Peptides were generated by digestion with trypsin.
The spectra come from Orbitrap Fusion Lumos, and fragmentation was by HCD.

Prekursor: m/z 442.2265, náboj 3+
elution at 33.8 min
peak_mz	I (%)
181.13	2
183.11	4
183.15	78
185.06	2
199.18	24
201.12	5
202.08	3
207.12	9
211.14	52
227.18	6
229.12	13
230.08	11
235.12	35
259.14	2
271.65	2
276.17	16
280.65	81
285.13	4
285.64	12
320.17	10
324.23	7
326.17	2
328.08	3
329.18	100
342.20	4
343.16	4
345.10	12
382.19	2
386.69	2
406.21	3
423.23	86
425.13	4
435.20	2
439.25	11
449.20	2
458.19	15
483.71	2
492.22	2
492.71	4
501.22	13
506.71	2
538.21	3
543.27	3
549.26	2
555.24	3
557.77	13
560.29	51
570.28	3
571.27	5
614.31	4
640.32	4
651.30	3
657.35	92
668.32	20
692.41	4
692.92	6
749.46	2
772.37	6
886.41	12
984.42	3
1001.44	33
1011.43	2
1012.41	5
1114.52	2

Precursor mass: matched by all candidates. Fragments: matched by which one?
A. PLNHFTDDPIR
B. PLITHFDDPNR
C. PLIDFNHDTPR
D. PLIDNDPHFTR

Answer: D
b and y ions matched: 4 for A, 7 for B, 9 for C and 18 for D.

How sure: 99%
Peaks accounted for:
a2: 183.15
int LI-CO: 199.18
int ID-CO: 201.12
int DN-CO: 202.08
int PH-CO: 207.12
b2: 211.14
int LI: 227.18
int ID: 229.12
int DN: 230.08
int PH: 235.12
y2-NH3: 259.14
y4-H2O(2+): 271.65
y2: 276.17
y4(2+): 280.65
int HF: 285.13
y5-H2O(2+): 320.17
b3: 324.23
y5(2+): 329.18
int LID: 342.20
int IDN: 343.16
int DND: 345.10
int PHF: 382.19
y6(2+): 386.69
y3-NH3: 406.21
y3: 423.23
y7-NH3(2+): 435.20
b4: 439.25
int IDND: 458.19
y8-H2O(2+): 492.22
y8-NH3(2+): 492.71
y8(2+): 501.22
y4-NH3: 543.27
y9-NH3(2+): 549.26
y9(2+): 557.77
y4: 560.29
y10(2+): 614.31
y5-NH3: 640.32
b6-NH3: 651.30
y5: 657.35
b6: 668.32
y6: 772.37
y7: 886.41
y8-NH3: 984.42
y8: 1001.44
y9: 1114.52